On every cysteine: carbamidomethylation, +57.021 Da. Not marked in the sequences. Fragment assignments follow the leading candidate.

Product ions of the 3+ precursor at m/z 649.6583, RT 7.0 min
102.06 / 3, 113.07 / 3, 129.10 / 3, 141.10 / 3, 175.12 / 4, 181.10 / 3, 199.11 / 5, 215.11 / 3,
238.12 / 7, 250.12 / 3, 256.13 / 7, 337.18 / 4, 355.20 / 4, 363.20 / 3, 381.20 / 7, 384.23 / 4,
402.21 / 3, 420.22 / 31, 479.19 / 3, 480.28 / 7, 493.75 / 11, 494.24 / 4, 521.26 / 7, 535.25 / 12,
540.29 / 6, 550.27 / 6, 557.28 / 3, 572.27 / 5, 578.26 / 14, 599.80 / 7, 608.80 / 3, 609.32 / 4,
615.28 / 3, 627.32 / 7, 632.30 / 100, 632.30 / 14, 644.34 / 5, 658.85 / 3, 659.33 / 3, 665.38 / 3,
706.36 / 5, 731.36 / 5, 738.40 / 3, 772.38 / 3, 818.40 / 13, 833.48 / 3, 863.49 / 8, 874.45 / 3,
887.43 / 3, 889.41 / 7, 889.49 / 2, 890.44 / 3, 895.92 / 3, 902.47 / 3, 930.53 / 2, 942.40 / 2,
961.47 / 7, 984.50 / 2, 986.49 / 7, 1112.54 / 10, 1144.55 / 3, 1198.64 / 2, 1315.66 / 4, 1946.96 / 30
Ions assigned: y(6) (632.30); y(4) (420.22); p (1946.96); b(5) (578.26); y(8) (818.40); y(5) (535.25); y(10)++ (493.75); b(11)-NH3 (1112.54); b(9)-H3PO4 (863.49); b(10)-NH3++ (521.26); b(12)-H2O++ (599.80); b(9) (961.47); internal PSA (256.13); b(5)-H3PO4 (480.28); y(10) (986.49); b(2) (199.11); y(7) (731.36); b(6) (706.36); b(13) (1315.66); y(1) (175.12); y(6)-NH3 (615.28); y(2)-NH3 (215.11); b(7)++ (402.21); b(4) (479.19); b(12)++ (608.80); b(2)-H2O (181.10); b(8) (890.44); y(12) (1144.55)
Putative peptide: TPS[+79.9663]LVKPSAPASVPDSTGR
Probability correct: 75%
Next best: T[+79.9663]PSLVKPSAPASVPDSTGR [25%]
These differ only in where the modification sits.

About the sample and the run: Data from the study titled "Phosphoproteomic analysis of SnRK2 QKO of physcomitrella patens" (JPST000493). Sample conditions: organism: Physcomitrella patens. The digest was prepared with trypsin. Measurements were performed with TripleTOF 5600 as the instrument.